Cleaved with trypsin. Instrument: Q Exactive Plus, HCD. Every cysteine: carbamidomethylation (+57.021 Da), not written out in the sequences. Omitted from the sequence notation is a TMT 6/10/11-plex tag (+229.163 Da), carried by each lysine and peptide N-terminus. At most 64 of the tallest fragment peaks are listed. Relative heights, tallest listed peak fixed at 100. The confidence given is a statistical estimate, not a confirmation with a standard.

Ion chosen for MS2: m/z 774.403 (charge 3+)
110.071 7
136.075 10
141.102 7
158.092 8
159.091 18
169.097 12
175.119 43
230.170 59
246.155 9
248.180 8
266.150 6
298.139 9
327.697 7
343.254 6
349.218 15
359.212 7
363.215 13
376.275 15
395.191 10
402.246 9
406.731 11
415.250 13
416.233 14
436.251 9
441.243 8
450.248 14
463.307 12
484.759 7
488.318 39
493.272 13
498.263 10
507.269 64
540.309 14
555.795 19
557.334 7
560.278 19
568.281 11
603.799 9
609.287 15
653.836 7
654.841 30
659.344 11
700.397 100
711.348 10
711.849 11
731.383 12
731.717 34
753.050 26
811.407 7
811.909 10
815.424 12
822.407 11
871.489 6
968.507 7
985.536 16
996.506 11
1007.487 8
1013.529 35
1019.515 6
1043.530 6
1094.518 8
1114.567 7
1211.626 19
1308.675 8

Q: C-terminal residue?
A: The residue is arginine (R).

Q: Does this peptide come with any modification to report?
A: No reportable modification.

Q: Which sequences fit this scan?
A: RGNPASSNPPAEVDPDTVLR
How sure: 99%
Other possibilities: none close

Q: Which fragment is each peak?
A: 175.12 (y1); 488.32 (y4); 700.40 (y6); 815.42 (y7); 1043.53 (y9); 1114.57 (y10); 1211.63 (y11); 1308.68 (y12); 654.84 (y12++); 557.33 (b3); 327.70 (b4++); 363.22 (b5++); 406.73 (b6++); 450.25 (b7++); 1013.53 (b8); 507.27 (b8++); 555.80 (b9++); 811.41 (b14++); 158.09 (y1-NH3); 540.31 (b3-NH3); 441.24 (b7-H2O++); 996.51 (b8-NH3); 498.26 (b8-H2O++); 985.54 (a8); 141.10 (internal PA-CO); 169.10 (internal PA); 266.15 (internal PPA); 298.14 (internal PAE); 395.19 (internal PPAE); 609.29 (internal PPAEVD); 230.17 (cleaved tag); 811.91 (b14++ isotope)